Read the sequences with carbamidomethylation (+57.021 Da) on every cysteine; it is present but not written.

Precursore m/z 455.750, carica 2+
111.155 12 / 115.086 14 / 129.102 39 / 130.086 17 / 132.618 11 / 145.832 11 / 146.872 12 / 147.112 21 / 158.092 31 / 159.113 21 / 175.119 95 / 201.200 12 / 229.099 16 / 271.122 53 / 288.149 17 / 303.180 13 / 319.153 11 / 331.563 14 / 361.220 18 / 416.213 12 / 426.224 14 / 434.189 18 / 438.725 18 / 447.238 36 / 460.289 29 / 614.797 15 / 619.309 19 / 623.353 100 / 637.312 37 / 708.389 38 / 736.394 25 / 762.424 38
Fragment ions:
* 158.092 = y1-NH3
* 175.119 = y1
* 271.122 = b2-NH3
* 288.149 = b2
* 361.220 = y3
* 434.189 = b3-NH3
* 447.238 = precursor-NH3^2+
* 460.289 = y4
* 619.309 = b5-H2O
* 623.353 = y5
* 637.312 = b5
* 762.424 = y6-NH3
Call: MRYVSVR (confident, 99%)
Modified residues: none
Chemical formula: C39H67N13O10S
Intensity explained: 59%
Order taken from the database: M1-R2

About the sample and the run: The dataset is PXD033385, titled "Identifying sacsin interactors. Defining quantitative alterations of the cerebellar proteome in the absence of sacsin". Species listed for the study: Homo sapiens and Mus musculus. The sample: strain: C57BL/6; material: cerebellum; genotype: Sacs knockout; extract: whole tissue lysate (8 M urea); method: Orbitrap Exploris 480. Protease used: trypsin. These are HCD spectra.